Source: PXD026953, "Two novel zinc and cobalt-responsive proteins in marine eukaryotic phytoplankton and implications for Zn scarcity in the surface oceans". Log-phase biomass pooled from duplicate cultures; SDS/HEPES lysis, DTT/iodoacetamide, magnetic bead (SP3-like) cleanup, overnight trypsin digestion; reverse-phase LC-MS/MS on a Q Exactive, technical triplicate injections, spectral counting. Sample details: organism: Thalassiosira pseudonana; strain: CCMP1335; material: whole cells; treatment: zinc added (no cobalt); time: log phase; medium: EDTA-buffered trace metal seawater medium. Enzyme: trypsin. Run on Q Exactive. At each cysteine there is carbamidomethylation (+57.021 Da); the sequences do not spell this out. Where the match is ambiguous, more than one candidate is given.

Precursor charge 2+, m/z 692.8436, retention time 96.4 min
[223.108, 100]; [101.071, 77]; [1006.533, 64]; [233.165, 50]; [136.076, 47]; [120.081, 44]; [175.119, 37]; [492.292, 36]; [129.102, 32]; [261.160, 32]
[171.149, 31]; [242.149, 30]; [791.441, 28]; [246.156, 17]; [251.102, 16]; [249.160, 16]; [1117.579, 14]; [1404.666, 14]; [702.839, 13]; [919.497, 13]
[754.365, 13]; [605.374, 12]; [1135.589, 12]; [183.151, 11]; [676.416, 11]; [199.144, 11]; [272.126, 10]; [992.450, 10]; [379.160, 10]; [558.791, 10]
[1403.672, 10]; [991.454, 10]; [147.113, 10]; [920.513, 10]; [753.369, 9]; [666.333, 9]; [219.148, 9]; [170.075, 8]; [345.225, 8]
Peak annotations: {"101.071": "Q immonium", "120.081": "F immonium", "136.076": "Y immonium", "175.119": "y1", "223.108": "a2", "233.165": "int(IF-CO)", "246.156": "y2", "251.102": "b2", "261.160": "int(IF)", "345.225": "y3", "379.160": "b3", "492.292": "y4", "558.791": "y10-H2O^2", "605.374": "y5", "676.416": "y6", "791.441": "y7", "919.497": "y8", "1006.533": "y9"}
Ranked matches:
#1 SYQSQDAIFVAR, probability 0.99
Modifications: none
Monoisotopic mass: 1383.6783 Da
Precursor mass error: -4.1 ppm
Matched intensity: 68%
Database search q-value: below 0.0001
Measured neutral mass: 1383.673 Da
Residues whose order the peaks leave open: S1-Y2